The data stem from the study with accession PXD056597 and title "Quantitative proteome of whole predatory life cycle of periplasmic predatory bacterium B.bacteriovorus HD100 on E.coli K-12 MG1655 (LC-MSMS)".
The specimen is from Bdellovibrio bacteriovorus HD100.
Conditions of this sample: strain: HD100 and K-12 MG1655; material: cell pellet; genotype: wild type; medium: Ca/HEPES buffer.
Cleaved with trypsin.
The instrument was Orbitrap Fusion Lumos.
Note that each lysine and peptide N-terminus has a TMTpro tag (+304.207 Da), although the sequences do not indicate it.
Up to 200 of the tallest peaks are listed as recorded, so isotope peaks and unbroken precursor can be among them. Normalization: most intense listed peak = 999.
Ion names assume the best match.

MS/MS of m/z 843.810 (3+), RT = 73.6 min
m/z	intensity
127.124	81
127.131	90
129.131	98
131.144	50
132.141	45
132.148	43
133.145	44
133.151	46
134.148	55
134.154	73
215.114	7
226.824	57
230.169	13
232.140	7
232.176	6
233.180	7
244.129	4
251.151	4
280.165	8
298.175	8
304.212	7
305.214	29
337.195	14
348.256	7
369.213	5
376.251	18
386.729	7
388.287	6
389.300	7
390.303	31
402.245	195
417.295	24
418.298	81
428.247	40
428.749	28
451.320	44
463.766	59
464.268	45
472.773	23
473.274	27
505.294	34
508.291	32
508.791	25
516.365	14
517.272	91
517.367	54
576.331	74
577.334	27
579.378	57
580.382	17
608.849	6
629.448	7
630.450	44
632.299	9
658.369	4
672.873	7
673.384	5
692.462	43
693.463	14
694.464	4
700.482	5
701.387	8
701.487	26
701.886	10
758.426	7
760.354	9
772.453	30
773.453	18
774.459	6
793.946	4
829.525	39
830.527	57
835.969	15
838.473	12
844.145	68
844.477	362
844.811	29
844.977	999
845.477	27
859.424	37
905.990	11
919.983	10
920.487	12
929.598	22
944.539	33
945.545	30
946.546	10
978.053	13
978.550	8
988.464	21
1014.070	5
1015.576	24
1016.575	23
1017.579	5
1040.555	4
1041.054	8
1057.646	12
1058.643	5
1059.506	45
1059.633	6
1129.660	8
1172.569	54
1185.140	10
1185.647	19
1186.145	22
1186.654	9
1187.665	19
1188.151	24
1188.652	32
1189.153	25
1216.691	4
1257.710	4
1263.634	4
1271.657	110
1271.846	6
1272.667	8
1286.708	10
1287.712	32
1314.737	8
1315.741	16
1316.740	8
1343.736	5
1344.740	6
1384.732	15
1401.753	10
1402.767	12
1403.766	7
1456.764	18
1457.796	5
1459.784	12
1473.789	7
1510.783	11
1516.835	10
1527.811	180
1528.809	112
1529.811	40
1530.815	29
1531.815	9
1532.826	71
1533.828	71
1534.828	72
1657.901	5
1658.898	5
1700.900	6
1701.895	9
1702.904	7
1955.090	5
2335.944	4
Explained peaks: 451.320 is y1 | 579.378 is y2 | 692.462 is y3 | 829.525 is y4 | 472.773 is y5^2+ | 1257.710 is y8 | 1314.737 is y9 | 1401.753 is y10 | 701.387 is y10^2+ | 376.251 is b1 | 505.294 is b2 | 576.331 is b3 | 673.384 is b4 | 772.453 is b5 | 944.539 is b7 | 1015.576 is b8 | 1343.736 is b12 | 1700.900 is b15 | 1384.732 is y10-NH3 | 348.256 is a1 | 244.129 is internal-TAA | 280.165 is internal-PVT-H2O | 298.175 is internal-PVT | 369.213 is internal-APVT | 305.214 is intact tag | 127.124 is tag reporter | 127.131 is tag reporter | 129.131 is tag reporter | 131.144 is tag reporter | 132.141 is tag reporter | 132.148 is tag reporter | 133.145 is tag reporter | 133.151 is tag reporter | 134.148 is tag reporter | 134.154 is tag reporter | 473.274 is y5^2+ 13C | 577.334 is b3 13C | 580.382 is y2 13C | 693.463 is y3 13C | 694.464 is y3 13C2 | 701.886 is y10^2+ 13C | 773.453 is b5 13C | 774.459 is b5 13C2 | 945.545 is b7 13C | 946.546 is b7 13C2 | 1016.575 is b8 13C | 1017.579 is b8 13C2 | 1344.740 is b12 13C | 1402.767 is y10 13C | 1403.766 is y10 13C2 | 1701.895 is b15 13C | 1702.904 is b15 13C2
Sequence: AEAPVTAALSGAEIDHLQK
Probability correct: 0.99
Modifications: only the fixed ones
Chemical formula: C99[13C]14H187N25[15N]4O35
Theoretical neutral mass: 2528.4095 Da
Share of listed intensity explained: 27%
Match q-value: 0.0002
From protein: Magnesium transporter MgtE intracellular domain-containing protein (Bd3399, Q6MHY5)
Protein's organism: Bdellovibrio bacteriovorus
Neutral mass: 2528.408 Da
Order not fixed by the main ion series: T6-A7, E13-I14